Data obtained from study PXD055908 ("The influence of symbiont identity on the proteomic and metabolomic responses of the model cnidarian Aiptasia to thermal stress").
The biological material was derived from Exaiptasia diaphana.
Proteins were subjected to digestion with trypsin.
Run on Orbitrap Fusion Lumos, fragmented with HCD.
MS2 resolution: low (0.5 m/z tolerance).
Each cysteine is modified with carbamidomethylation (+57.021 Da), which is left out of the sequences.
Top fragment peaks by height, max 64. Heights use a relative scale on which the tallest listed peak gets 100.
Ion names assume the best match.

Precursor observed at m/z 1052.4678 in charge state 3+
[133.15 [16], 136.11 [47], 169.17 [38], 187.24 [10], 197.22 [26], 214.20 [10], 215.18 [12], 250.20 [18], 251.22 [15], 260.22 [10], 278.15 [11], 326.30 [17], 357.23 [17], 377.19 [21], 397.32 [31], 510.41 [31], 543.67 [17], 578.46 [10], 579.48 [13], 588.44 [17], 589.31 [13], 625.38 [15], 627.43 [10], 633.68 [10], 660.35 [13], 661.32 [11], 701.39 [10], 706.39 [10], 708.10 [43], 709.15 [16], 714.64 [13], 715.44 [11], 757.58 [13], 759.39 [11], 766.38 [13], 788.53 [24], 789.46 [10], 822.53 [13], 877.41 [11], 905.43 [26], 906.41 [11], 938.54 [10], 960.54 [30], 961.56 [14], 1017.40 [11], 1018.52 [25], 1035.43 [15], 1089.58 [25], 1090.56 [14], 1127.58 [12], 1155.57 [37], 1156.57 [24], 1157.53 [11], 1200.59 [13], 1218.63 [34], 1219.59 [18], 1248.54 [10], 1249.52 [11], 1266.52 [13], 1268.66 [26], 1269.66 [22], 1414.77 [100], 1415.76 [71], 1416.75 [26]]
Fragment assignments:
y(2) +IK: 260.22
y(3) +H: 397.32
y(4) +I: 510.41
y(5) +D: 625.38
y(6) +Y: 788.53
y(8) +GD: 960.54
y(9) +E: 1089.58
y(10) +E: 1218.63
y(12) +PV: 1414.77
y(13)^2 +V: 757.58
b(2) +LT: 215.18
b(8): 877.41
b(10) +GT: 1035.43
b(12) +CA: 1266.52
y(10)-18: 1200.59
b(2)-18: 197.22
b(3)-18: 357.23
b(10)-18: 1017.40
b(10)-17: 1018.52
b(12)-18: 1248.54
b(12)-17: 1249.52
a(2): 187.24
y(12)^2 or y(18)^3: 708.10
immonium Y: 136.11
y(6) M+1: 789.46
y(8) M+1: 961.56
y(9) M+1: 1090.56
y(10) M+1: 1219.59
y(12) M+1: 1415.76
Call: LTCTDNGDGTCAVNYVPVEEGDYDIHIK
Assignment confidence: confident
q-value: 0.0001 | Measured neutral mass: 3154.382 Da | Order taken from the database: L1-T2, C3-D8, G9-T10, C11-A12, V13-Y15, P17-V18, G21-D22, I27-K28